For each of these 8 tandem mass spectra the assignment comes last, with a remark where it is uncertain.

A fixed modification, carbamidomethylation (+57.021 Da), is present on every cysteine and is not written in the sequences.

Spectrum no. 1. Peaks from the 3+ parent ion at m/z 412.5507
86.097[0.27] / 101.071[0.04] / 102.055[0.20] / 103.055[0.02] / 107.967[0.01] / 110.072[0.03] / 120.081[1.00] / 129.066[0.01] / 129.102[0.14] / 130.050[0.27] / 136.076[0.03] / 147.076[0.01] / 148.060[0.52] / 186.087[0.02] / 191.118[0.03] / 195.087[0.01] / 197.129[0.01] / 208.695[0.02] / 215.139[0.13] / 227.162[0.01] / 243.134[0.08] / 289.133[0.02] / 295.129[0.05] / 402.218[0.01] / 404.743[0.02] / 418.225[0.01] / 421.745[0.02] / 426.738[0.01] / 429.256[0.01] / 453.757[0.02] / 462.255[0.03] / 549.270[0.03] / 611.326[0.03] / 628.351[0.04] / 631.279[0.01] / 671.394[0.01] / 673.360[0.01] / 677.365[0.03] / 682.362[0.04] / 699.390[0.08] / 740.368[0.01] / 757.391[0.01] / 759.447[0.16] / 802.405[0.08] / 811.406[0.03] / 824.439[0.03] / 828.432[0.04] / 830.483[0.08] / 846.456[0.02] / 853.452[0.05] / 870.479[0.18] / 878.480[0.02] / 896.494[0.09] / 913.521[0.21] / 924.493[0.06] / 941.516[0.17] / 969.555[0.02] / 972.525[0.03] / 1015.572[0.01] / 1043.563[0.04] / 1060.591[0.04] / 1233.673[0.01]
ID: LEKRASGQAFE
Estimated confidence: 90%
Matched intensity: 69%; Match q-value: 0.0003; Organism: Homo sapiens
Peak labels:
86.097  immonium L/I
101.071  immonium Q
102.055  immonium E
120.081  immonium F
130.050  y1-H2O
148.060  y1
186.087  GQ internal
215.139  a2
243.134  b2
295.129  y2
426.738  b8-H2O^2
462.255  b9-H2O^2
853.452  b8-NH3
870.479  b8
913.521  a9
924.493  b9-NH3
941.516  b9

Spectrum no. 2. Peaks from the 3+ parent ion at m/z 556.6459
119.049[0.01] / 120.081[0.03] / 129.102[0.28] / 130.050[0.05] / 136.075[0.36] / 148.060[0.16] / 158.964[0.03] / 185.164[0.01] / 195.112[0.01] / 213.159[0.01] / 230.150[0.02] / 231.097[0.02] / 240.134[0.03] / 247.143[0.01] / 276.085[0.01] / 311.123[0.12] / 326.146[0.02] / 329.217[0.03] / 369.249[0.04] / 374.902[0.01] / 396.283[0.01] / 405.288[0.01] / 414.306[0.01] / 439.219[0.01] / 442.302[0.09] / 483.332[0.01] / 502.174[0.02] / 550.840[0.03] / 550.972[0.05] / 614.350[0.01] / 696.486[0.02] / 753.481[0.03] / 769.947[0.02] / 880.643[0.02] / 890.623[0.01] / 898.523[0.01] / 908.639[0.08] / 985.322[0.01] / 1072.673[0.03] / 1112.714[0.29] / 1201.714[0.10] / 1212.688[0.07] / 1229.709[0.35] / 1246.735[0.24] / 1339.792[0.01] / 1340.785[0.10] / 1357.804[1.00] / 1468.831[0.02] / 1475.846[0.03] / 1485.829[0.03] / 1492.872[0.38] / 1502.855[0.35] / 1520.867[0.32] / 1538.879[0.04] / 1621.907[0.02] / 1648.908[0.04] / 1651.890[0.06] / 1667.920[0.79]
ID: LKQRARYLAEKYE
Estimated confidence: 90%
Matched intensity: 71%; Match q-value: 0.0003; Organism: Homo sapiens
Peak labels:
130.050  y1-H2O
136.075  immonium Y
148.060  y1
311.123  y2
439.219  y3
550.840  b9^2
550.972  prec-NH3^3
753.481  b6
1201.714  a10
1212.688  b10-NH3
1229.709  b10
1339.792  b11-H2O
1340.785  b11-NH3
1357.804  b11
1492.872  a12
1502.855  b12-H2O
1520.867  b12
1667.920  prec

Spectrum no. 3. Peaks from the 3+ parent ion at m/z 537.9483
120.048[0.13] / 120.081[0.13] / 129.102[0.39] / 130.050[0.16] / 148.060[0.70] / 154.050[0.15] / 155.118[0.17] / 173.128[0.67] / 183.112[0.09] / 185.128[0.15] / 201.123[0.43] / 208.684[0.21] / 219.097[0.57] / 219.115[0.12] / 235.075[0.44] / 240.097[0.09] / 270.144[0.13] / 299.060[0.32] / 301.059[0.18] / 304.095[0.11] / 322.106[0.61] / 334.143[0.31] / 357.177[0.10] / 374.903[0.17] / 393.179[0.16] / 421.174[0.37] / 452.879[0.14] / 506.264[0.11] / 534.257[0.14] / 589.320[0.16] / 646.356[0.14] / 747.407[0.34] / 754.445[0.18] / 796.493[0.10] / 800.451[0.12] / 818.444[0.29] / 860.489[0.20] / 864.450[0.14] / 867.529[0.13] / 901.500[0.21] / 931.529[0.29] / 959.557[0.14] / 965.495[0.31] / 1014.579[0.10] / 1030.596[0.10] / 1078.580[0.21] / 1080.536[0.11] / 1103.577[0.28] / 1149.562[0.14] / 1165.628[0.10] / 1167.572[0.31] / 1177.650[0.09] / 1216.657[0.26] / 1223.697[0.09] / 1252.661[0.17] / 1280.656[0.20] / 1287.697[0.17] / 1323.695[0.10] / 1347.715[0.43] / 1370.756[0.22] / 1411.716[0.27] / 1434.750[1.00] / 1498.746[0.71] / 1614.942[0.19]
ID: ISSM[+15.9949]VLTKM[+15.9949]KEIAE
Estimated confidence: 99%
Matched intensity: 57%; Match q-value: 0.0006
Peak labels:
130.050  y1-H2O
148.060  y1
173.128  a2
183.112  b2-H2O
201.123  b2
219.097  y2
270.144  b3-H2O
304.095  SSM[+15.9949]-H2O internal
322.106  SSM[+15.9949] internal
334.143  SM[+15.9949]V internal
421.174  SSM[+15.9949]V internal
506.264  a5
534.257  b5
589.320  y5
800.451  y7-CH4SO
864.450  y7
901.500  y8-CH4SO
965.495  y8
1014.579  y9-CH4SO
1078.580  y9
1177.650  y10
1216.657  b11-CH4SO
1252.661  a11
1280.656  b11
1347.715  y12-CH4SO
1411.716  y12
1434.750  y13-CH4SO
1498.746  y13

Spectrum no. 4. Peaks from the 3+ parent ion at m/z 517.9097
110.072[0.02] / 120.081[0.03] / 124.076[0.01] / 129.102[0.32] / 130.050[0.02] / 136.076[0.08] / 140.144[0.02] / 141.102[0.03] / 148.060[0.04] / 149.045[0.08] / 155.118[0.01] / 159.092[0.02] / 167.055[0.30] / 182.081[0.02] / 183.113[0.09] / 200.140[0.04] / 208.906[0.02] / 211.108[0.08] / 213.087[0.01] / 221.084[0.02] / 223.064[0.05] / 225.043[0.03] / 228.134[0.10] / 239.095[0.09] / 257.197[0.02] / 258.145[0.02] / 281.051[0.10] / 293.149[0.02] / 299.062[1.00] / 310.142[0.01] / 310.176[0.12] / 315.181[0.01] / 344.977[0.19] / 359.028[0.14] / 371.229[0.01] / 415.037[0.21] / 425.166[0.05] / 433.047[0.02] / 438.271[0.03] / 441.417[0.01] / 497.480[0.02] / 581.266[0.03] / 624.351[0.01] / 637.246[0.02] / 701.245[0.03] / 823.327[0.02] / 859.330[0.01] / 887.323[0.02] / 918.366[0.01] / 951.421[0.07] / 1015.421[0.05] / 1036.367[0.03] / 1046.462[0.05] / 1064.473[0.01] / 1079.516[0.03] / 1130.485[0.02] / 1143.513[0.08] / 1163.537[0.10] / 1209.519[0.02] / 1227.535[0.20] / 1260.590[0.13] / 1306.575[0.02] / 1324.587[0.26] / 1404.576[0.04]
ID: INPPDDM[+15.9949]EWKKY
Estimated confidence: 99%
Matched intensity: 28%; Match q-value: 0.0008; Organism: Homo sapiens
Peak labels:
136.076  immonium Y
159.092  immonium W
182.081  y1
200.140  a2
211.108  b2-NH3
228.134  b2
293.149  y2-NH3
310.142  PPD internal
310.176  y2
425.166  PPDD internal
438.271  y3
624.351  y4
701.245  PPDDM[+15.9949]E internal
1130.485  y8
1163.537  y9-CH4SO
1209.519  y9-H2O
1227.535  y9
1260.590  y10-CH4SO
1306.575  y10-H2O
1324.587  y10

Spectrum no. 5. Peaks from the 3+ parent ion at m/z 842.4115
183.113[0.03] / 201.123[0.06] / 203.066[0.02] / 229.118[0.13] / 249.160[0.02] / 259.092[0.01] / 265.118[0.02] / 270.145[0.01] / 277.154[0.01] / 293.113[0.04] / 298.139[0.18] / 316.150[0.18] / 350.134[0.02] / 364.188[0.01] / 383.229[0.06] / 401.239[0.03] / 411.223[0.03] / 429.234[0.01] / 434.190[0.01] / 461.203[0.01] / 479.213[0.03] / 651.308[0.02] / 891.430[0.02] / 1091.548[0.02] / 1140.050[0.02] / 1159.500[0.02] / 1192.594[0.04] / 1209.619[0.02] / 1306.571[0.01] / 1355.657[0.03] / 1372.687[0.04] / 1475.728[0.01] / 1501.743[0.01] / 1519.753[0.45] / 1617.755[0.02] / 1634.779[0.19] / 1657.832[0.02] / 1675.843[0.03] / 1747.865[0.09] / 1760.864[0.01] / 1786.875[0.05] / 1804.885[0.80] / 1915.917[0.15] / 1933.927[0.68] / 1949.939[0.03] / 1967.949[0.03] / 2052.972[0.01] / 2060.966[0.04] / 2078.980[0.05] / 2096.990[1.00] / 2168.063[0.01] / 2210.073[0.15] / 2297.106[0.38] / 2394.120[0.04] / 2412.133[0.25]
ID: IDSLYEGIDFYTSITRARFEE
Estimated confidence: 99%
Matched intensity: 93%; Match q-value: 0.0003
Peak labels:
201.123  a2
203.066  DS internal
229.118  b2
249.160  LY-CO internal
259.092  y2-H2O
265.118  YT internal
277.154  LY internal
293.113  YE internal
298.139  b3-H2O
316.150  b3
350.134  YEG internal
364.188  SLY internal
401.239  a4
411.223  b4-H2O
429.234  b4
479.213  DSLY internal
651.308  y5
1091.548  y9-NH3
1140.050  y19-H2O^2
1192.594  y10-NH3
1209.619  y10
1355.657  y11-NH3
1372.687  y11
1501.743  y12-H2O
1519.753  y12
1617.755  b14
1634.779  y13
1747.865  y14
1786.875  y15-H2O
1804.885  y15
1915.917  y16-H2O
1933.927  y16
2078.980  y17-H2O
2096.990  y17
2210.073  y18
2297.106  y19
2394.120  y20-H2O
2412.133  y20

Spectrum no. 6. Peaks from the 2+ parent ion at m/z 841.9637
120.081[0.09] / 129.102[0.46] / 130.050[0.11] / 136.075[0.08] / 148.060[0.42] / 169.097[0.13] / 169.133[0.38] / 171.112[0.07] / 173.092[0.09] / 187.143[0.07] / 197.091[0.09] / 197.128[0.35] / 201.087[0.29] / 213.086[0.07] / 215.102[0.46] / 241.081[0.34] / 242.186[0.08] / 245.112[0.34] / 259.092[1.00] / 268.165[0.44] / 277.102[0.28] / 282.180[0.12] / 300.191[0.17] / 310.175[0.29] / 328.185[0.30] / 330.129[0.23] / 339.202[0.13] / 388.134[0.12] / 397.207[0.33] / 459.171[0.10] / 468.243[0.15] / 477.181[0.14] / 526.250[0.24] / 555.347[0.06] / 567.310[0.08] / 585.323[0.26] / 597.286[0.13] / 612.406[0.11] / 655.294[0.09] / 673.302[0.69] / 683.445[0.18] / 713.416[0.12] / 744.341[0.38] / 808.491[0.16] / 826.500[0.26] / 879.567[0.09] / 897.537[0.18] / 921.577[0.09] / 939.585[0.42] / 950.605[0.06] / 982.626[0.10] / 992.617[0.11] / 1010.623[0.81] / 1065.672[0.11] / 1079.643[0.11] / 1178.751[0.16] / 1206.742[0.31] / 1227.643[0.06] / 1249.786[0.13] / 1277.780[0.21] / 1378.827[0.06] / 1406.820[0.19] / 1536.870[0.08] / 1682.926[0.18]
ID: [+42.0106]-ATLKEKLIAPVAEEE
Estimated confidence: 99%
Matched intensity: 81%; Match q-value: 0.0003; Organism: Homo sapiens
Peak labels:
130.050  y1-H2O
148.060  y1
169.097  AP internal
169.133  PV-CO internal
171.112  VA internal
173.092  AE-CO internal
197.091  b2-H2O
197.128  PV internal
201.087  AE internal
215.102  b2
242.186  LK internal
259.092  y2-H2O
268.165  APV internal
277.102  y2
282.180  IAP internal
300.191  a3
310.175  b3-H2O
328.185  b3
330.129  AEE internal
339.202  APVA internal
388.134  y3-H2O
397.207  PVAE internal
459.171  y4-H2O
477.181  y4
526.250  PVAEE internal
567.310  b5-H2O
585.323  b5
655.294  y6-H2O
673.302  y6
713.416  b6
744.341  y7
808.491  b7-H2O
826.500  b7
921.577  b8-H2O
939.585  b8
982.626  a9
992.617  b9-H2O
1010.623  b9
1178.751  a11
1206.742  b11
1227.643  y11
1249.786  a12
1277.780  b12
1378.827  a13
1406.820  b13
1682.926  prec

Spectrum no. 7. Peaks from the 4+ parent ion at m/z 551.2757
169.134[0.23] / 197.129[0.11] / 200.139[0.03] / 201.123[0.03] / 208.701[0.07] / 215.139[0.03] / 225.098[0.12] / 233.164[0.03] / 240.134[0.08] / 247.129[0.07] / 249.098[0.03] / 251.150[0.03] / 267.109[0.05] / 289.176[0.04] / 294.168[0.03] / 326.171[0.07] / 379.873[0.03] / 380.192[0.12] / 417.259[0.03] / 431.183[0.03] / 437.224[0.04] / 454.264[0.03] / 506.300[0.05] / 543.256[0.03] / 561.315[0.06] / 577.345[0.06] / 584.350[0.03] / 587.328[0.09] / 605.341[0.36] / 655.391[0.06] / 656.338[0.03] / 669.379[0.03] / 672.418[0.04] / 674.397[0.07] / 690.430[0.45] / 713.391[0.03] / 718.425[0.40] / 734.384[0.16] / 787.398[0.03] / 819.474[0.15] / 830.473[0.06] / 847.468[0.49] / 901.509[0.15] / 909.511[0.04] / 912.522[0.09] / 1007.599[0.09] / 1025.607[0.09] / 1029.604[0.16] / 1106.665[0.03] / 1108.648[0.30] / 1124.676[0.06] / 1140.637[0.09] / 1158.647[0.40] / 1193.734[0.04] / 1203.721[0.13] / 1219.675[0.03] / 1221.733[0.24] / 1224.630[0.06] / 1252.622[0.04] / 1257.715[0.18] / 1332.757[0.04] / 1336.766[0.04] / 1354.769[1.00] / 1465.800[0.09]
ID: SHNKLDKDNLSYIEHIFE
Estimated confidence: 60%
Peak labels:
225.098  b2
787.398  y6
1224.630  a11
1252.622  b11

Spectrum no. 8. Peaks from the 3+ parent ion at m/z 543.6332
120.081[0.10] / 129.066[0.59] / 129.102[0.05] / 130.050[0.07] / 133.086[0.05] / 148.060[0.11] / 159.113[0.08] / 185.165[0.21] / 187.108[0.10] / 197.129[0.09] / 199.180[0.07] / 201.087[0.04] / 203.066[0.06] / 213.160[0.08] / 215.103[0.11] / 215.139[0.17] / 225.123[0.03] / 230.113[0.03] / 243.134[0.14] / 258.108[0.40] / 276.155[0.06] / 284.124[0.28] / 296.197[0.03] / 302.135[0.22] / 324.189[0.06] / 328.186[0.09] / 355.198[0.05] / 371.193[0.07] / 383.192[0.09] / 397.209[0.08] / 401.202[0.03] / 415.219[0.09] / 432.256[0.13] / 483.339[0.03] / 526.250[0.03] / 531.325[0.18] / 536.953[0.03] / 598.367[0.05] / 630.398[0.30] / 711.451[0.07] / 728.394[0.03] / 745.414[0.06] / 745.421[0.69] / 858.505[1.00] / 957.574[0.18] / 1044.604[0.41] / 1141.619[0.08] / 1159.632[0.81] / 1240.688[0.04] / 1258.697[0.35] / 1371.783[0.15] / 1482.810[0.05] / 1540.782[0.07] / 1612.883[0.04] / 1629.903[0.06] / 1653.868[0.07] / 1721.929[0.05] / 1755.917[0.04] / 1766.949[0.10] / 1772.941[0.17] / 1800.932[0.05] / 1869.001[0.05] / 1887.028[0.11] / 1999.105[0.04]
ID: GAELVDSVLDVVRKE
Estimated confidence: 99%
Matched intensity: 81%; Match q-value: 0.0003
Peak labels:
129.066  b2
130.050  y1-H2O
148.060  y1
159.113  SV-CO internal
185.165  LV-CO internal
187.108  SV internal
201.087  AE internal
203.066  DS internal
213.160  LV internal
215.103  VD internal
215.139  EL-CO internal
225.123  EL-H2O internal
230.113  a3
243.134  EL internal
258.108  b3
276.155  y2
284.124  VDS-H2O internal
302.135  VDS internal
328.186  LVD internal
371.193  b4
401.202  VDSV internal
415.219  LVDS internal
432.256  y3
483.339  VVRK internal
531.325  y4
630.398  y5
728.394  y6-NH3
745.421  y6
858.505  y7
957.574  y8
1044.604  y9
1141.619  y10-H2O
1159.632  y10
1240.688  y11-H2O
1258.697  y11
1371.783  y12
1482.810  y13-H2O

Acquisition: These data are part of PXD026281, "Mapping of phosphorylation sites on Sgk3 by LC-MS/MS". Sample: Homo sapiens. Experimental condition: strain: HEK 293T cells (expression host); material: purified recombinant Sgk3 protein; extract: GluC digest. Digestion of the proteins employed Glu-C. Recorded on Q Exactive. Processing: isotope clusters collapsed and converted to charge 1; other peaks left as measured.